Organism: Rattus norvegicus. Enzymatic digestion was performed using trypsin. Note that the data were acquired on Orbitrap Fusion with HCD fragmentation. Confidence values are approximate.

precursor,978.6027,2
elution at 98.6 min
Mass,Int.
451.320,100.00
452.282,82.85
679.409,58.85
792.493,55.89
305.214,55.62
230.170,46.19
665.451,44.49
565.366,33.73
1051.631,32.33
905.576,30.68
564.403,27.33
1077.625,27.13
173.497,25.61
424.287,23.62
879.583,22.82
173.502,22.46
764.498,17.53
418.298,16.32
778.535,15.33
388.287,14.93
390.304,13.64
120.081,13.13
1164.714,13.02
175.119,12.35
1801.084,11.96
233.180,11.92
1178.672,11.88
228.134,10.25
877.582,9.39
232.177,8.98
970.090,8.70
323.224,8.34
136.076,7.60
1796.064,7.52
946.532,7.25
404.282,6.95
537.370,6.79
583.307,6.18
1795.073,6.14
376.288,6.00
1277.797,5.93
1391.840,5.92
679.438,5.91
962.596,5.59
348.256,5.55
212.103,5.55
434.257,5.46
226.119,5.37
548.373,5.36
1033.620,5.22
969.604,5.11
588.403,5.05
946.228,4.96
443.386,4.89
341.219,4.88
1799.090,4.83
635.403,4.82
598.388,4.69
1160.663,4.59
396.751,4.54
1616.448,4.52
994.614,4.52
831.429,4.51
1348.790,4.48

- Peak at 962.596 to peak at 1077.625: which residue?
  Gap: 115.029 | Match: aspartate (D) | Residue mass: 115.027

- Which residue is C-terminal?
  Lysine (K).

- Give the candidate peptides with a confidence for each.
  [TMTpro]-FLNLLGDTITLK[TMTpro]
How sure: almost certain

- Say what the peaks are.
  120.081,imm(F)
228.134,int. LN
305.214,cleaved tag
341.219,int. LNL
424.287,a_1
451.320,y_1
452.282,b_1
537.370,a_2
564.403,y_2
565.366,b_2
665.451,y_3
679.409,b_3
764.498,a_4
778.535,y_4
792.493,b_4
877.582,a_5
879.583,y_5
905.576,b_5
962.596,b_6
969.604,precursor-H2O++
970.090,precursor-NH3++
994.614,y_6
1033.620,y_7-H2O
1051.631,y_7
1077.625,b_7
1160.663,b_8-H2O
1164.714,y_8
1178.672,b_8
1277.797,y_9
1391.840,y_10

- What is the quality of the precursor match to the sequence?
  Expected m/z 978.6049; deviation -2.2 ppm.